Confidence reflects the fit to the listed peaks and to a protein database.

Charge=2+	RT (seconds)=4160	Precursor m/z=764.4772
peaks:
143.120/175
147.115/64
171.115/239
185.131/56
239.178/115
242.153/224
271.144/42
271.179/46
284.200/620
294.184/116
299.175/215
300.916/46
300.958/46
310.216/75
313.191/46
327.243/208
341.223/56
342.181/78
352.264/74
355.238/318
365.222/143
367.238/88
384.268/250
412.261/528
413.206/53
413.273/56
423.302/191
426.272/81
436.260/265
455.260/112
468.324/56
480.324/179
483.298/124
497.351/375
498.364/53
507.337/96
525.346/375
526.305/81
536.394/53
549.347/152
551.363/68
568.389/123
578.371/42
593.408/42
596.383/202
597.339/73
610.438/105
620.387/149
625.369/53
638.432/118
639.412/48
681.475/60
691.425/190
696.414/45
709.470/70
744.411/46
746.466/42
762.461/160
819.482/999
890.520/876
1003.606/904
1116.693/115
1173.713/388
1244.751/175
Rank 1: GILAGILAGAAAIAAFK
Estimated confidence: very high
Next best: none found
Mods: none | Matched intensity: 76% | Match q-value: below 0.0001 | Taxon: Leuconostoc gelidum | Neutral mass: 1526.940 Da | Residues the ladder does not order: G1-I2
Identified fragments: 819.482 [y9] | 1003.606 [y11] | 890.520 [y10] | 284.200 [b3] | 412.261 [b5] | 1173.713 [y13] | 525.346 [b6] | 497.351 [a6] | 355.238 [b4] | 436.260 [y4] | 384.268 [a5] | 171.115 [b2] | 242.153 [internal LAG] | 327.243 [a4] | 691.425 [y7] | 143.120 [a2] | 1244.751 [y14] | 762.461 [y8] | 549.347 [y5] | 620.387 [y6] | 365.222 [y3] | 638.432 [b7] | 294.184 [y2] | 1116.693 [y12] | 610.438 [a7] | 507.337 [b6-H2O] | 709.470 [b8] | 147.115 [y1] | 681.475 [a8] | 185.131 [internal LA] | 313.191 [internal LAGA] | 271.144 [internal AGAA]

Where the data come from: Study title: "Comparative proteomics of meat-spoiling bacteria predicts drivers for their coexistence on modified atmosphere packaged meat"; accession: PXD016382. Conditions of this sample: material: bacterial cells; medium: meat simulation medium; time: exponential growth phase. The protein sample was treated with trypsin for digestion. Acquisition: HCD on Q Exactive HF-X.